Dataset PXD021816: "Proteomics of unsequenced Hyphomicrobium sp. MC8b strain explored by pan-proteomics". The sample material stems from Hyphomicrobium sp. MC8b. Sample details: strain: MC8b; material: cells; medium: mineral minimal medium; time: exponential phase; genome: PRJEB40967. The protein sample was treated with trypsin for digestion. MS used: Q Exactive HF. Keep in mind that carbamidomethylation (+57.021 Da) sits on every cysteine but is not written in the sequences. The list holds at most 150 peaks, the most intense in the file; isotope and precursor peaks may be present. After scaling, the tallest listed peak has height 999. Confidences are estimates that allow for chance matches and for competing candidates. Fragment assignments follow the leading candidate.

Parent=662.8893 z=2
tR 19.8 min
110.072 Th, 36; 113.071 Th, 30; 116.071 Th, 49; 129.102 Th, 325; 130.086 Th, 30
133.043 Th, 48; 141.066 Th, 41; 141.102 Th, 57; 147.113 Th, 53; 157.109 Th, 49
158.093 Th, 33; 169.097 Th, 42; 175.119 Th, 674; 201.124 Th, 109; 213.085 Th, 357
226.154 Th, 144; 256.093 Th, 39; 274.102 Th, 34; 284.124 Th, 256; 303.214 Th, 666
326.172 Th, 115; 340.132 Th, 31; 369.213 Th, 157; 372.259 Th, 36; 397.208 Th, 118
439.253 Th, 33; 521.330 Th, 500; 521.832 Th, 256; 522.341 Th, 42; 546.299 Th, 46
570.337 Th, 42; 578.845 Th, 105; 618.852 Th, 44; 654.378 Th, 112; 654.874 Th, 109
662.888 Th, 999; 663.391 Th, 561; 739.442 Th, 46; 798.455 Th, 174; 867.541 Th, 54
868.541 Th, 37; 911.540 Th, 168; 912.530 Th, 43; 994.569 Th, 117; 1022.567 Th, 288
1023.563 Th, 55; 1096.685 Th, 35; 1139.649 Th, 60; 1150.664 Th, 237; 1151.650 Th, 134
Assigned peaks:
| m/z | ion |
|---|---|
| 175.119 | y1 +R |
| 303.214 | y2 +K |
| 546.299 | y4 +NE |
| 521.330 | y8++ |
| 578.845 | y9++ +D |
| 169.097 | b2 +AP |
| 284.124 | b3 +D |
| 397.208 | b4 +I |
| 1022.567 | b9 |
| 1150.664 | b10 +K |
| 157.109 | y1-H2O |
| 158.093 | y1-NH3 |
| 798.455 | y6-NH3 |
| 911.540 | y7-NH3 |
| 1139.649 | y9-NH3 |
| 618.852 | y10-NH3++ |
| 141.102 | a2 |
| 369.213 | a4 |
| 994.569 | a9 |
| 654.378 | precursor-NH3++ |
| 662.888 | precursor++ |
| 213.085 | internal PD |
| 326.172 | internal PDI |
| 439.253 | internal PDII |
| 521.832 | y8++ isotope |
| 654.874 | precursor-NH3++ isotope |
| 663.391 | precursor++ isotope |
| 1023.563 | b9 isotope |
Match: APDIIIRNEKR - 0.99
Mods: none
Calculated monoisotopic mass: 1323.7623 Da
Share of listed intensity explained: 82%
Precursor neutral mass: 1323.764 Da
Order taken from the database: A1-P2, I5-R7, N8-E9